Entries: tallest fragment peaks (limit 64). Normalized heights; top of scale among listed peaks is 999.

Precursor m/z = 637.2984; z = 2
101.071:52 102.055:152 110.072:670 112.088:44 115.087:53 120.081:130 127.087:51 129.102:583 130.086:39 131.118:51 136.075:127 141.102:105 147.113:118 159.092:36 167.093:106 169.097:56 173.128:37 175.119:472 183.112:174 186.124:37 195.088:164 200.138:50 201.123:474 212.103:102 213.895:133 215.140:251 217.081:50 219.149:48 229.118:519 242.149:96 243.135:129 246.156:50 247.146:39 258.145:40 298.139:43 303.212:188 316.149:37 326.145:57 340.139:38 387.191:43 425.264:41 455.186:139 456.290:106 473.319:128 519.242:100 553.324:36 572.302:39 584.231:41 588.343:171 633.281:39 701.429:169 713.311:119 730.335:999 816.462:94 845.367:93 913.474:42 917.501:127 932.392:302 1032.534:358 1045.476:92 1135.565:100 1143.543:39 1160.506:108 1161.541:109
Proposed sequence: IDISDPNNEEK
How sure: 0.99
Formula: C52H84N14O23
Mass error: -0.9 ppm
Bond coverage: 8 of 10
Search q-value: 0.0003
Protein: Uncharacterized protein (DPMN_013181, A0A9D4N6X1)
Order taken from the database: N8-E10
Fragment matches:
101.071 52 none
102.055 152 imm(E)
110.072 670 none
112.088 44 none
115.087 53 none
120.081 130 none
127.087 51 none
129.102 583 y1-H2O
130.086 39 y1-NH3
131.118 51 none
136.075 127 none
141.102 105 none
147.113 118 y1
159.092 36 none
167.093 106 none
169.097 56 none
173.128 37 none
175.119 472 none
183.112 174 none
186.124 37 none
195.088 164 none
200.138 50 none
201.123 474 a2
212.103 102 none
213.895 133 none
215.140 251 none
217.081 50 none
219.149 48 none
229.118 519 b2
242.149 96 none
243.135 129 none
246.156 50 none
247.146 39 none
258.145 40 y2-H2O
298.139 43 int. DIS-H2O
303.212 188 none
316.149 37 int. DIS
326.145 57 int. PNN
340.139 38 none
387.191 43 y3-H2O
425.264 41 none
455.186 139 int. PNNE
456.290 106 none
473.319 128 none
519.242 100 y4
553.324 36 none
572.302 39 none
584.231 41 int. PNNEE
588.343 171 none
633.281 39 y5
701.429 169 none
713.311 119 y6-NH3
730.335 999 y6
816.462 94 none
845.367 93 y7
913.474 42 none
917.501 127 none
932.392 302 y8
1032.534 358 none
1045.476 92 y9
1135.565 100 none
1143.543 39 none
1160.506 108 y10
1161.541 109 none

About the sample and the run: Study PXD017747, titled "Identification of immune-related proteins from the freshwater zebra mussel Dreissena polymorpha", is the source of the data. Species: Dreissena polymorpha. Proteolytic enzyme: trypsin. The instrument used was Q Exactive HF.